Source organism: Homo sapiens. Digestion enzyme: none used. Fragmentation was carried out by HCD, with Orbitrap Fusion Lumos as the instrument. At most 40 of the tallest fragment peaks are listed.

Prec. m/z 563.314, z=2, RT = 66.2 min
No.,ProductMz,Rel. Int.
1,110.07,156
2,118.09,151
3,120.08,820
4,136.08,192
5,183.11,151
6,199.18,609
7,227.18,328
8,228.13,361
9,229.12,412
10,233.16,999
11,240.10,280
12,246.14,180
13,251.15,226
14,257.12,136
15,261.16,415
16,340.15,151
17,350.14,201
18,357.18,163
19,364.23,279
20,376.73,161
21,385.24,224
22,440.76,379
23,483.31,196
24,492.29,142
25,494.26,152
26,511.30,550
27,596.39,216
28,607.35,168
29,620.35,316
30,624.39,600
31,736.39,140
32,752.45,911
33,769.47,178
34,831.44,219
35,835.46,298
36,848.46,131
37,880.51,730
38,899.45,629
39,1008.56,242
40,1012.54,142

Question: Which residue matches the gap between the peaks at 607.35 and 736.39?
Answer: The interval measures 129.04 and matches glutamate (E), residue mass 129.04.

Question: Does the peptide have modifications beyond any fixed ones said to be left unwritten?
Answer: Yes, it has oxidation on M7.

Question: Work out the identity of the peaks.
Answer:
y4	494.26
y5 +L	607.35
y6 +E	736.39
y7 +Y	899.45
y8 +L	1012.54
b2 +IL	227.18
y7-64	835.46
a2	199.18
imm(Y)	136.08

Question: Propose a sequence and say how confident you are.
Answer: ILYELSM(ox)KL
Estimated confidence: 99%

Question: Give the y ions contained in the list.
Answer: y4, y5, y6, y7 and y8.

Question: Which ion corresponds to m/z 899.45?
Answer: Ion y7 is the peak at m/z 899.45: the last 7 residues (YELSMKL), charge 1+.